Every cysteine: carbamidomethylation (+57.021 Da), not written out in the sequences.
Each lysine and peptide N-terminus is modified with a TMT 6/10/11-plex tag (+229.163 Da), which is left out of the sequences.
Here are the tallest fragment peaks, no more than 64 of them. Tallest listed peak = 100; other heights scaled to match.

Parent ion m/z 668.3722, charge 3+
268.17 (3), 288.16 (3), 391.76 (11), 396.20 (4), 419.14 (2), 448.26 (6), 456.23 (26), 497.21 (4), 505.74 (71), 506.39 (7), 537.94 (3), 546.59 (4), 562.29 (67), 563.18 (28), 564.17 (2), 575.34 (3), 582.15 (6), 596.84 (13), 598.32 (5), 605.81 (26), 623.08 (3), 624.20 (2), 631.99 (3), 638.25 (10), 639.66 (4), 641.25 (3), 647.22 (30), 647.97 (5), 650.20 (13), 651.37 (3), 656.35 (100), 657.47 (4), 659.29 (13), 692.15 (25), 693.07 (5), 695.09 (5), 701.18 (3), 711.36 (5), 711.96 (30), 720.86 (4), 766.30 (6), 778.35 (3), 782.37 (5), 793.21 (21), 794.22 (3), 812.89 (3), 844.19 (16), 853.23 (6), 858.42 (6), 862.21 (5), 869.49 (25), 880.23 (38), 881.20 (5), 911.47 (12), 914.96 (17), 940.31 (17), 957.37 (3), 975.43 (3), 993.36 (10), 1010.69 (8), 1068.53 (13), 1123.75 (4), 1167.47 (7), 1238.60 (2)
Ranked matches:
- ILAAAIEVLSTEDCIR: 99%
Molecular formula: C84[13C]4H152N21[15N]O28S; Calculated monoisotopic mass: 2002.0972 Da; Matched intensity: 76%; Cleavages seen: 12 of 15; Taxon: Mus musculus; Measured neutral mass: 2002.095 Da; Residues whose order the peaks leave open: I1-L2, A5-I6
Identified fragments:
y2: 288.16
b6++: 391.76
y3: 448.26
b2: 456.23
b8++: 505.74
y9++: 546.59
b9++: 562.29
y4: 563.18
y4 M+1: 564.17
b10-H2O++: 596.84
b4: 598.32
b10++: 605.81
b11-H2O++: 647.22
b11++: 656.35
y11-NH3++ or y11-H2O++: 659.29
y5: 692.15
y5 M+1: 693.07
b12-H2O++: 711.96
b12++: 720.86
b13++: 778.35
b6: 782.37
y6: 793.21
y6 M+1: 794.22
b14++: 858.42
y7-H2O: 862.21
y7: 880.23
y7 M+1: 881.20
b7: 911.47
b15++: 914.96
y8: 993.36
b8: 1010.69
b9: 1123.75

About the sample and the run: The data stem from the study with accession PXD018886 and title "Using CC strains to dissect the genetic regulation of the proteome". The sample under study is from Mus musculus. Proteins were subjected to digestion with trypsin. Instrument: Orbitrap Fusion Lumos; fragmentation: CID. Fragment masses are of low resolution, good to about 0.5 m/z.